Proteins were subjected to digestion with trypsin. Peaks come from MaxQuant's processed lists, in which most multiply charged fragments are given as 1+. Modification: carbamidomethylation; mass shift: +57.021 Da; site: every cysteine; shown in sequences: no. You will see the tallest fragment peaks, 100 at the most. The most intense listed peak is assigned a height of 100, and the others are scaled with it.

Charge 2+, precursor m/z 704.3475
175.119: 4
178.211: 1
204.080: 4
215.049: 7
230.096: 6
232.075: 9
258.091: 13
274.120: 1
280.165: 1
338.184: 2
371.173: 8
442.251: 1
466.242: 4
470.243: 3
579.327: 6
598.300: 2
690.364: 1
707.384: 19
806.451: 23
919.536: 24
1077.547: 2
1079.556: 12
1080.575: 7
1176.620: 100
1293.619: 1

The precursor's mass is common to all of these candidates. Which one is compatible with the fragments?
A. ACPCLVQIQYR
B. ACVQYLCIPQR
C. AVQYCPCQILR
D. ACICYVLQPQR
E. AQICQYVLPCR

Pick A, ACPCLVQIQYR. The b and y ions that match come to 10 for A, 4 for B, 1 for C, 3 for D and 1 for E.

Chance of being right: 99%
Peak labels: 175.12 = y_1, 338.18 = y_2, 466.24 = y_3, 579.33 = y_4, 707.38 = y_5, 806.45 = y_6, 919.54 = y_7, 1079.56 = y_8, 1176.62 = y_9, 232.08 = b_2, 690.36 = y_5-NH3, 204.08 = a_2, 230.10 = int(CP-CO), 258.09 = int(CP), 274.12 = int(CL), 371.17 = int(PCL), 470.24 = int(PCLV), 598.30 = int(PCLVQ)